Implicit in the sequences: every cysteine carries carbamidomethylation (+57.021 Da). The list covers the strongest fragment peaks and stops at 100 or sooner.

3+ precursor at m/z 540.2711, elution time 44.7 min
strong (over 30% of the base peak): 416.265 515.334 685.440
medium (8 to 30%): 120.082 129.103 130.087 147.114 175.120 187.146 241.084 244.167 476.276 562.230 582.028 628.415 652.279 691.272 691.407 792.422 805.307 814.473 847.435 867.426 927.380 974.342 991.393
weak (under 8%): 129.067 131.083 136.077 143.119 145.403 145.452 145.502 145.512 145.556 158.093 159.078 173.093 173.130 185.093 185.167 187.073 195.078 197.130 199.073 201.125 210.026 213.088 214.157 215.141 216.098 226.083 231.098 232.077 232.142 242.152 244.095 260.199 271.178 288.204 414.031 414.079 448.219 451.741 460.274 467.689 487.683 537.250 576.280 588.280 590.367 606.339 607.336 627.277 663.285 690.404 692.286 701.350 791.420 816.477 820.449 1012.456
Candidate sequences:
- M(ox)REEENEGIVQLR 0.99
Mods: oxidation on M1; Error: +8.3 ppm; Matched intensity: 48%; Cleavages seen: 9 of 12; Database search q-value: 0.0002; Precursor neutral mass: 1617.791 Da; Residues the ladder does not order: M1-E4
Ion assignments: 158.093 (y1-NH3) | 159.078 (int. EG-CO) | 175.120 (y1) | 187.073 (int. EG) | 214.157 (int. QL-CO) | 216.098 (int. EN-CO) | 226.083 (int. EN-H2O) | 242.152 (int. QL) | 244.095 (int. EN) | 271.178 (y2-NH3) | 288.204 (y2) | 416.265 (y3) | 467.689 (b7^2) | 487.683 (b8-NH3^2) | 515.334 (y4) | 562.230 (b4) | 627.277 (b5-CH4SO) | 628.415 (y5) | 685.440 (y6) | 691.272 (b5) | 805.307 (b6) | 814.473 (y7) | 927.380 (b8-CH4SO) | 974.342 (b8-NH3) | 991.393 (b8)

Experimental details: The sample was prepared from Homo sapiens. HEK293T cells transiently transfected with 3xFLAG-RAB11A or -RAB11B; lysates immunoprecipitated with anti-FLAG M2 agarose; SDS-PAGE, Sypro Ruby stain, gel cut into bands; in-gel trypsin digestion, C18 desalting; LC-MS/MS on Q Exactive HF. The protease used was trypsin. The instrument in this experiment was Q Exactive HF; ions were fragmented by HCD.